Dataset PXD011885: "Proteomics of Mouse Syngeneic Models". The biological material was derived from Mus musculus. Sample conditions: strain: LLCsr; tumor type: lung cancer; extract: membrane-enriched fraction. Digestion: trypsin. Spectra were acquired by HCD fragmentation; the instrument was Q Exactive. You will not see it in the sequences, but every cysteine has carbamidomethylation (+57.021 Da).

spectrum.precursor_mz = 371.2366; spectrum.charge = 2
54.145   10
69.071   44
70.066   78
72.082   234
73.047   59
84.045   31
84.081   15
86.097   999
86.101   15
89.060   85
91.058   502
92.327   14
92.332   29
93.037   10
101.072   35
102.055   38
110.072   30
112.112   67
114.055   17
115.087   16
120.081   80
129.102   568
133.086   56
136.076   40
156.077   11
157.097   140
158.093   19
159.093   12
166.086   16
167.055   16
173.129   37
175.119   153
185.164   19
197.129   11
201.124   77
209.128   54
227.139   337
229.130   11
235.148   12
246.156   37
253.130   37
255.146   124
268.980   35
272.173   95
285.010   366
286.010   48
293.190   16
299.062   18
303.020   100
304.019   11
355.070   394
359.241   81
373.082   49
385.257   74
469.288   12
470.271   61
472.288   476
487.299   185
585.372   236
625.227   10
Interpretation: GVIISPR
Probability correct: 85%
Alternative assignments: something else (15%)
Formula: C33H60N10O9
Precursor mass error: +5.6 ppm
Bond coverage: 4 of 6
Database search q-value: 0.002
From protein: Myb-related transcription factor, partner of profilin (Mypop, Q8R4U1)
Neutral mass: 740.459 Da
Order taken from the database: G1-V2, I4-S5
Annotated peaks: 175.119 is y1, 272.173 is y2, 472.288 is y4, 585.372 is y5, 293.190 is y5^2+, 157.097 is b2, 158.093 is y1-NH3, 255.146 is y2-NH3, 129.102 is a2, 173.129 is int(IS-CO), 201.124 is int(IS), 70.066 is imm P, 72.082 is imm V, 86.097 is imm L/I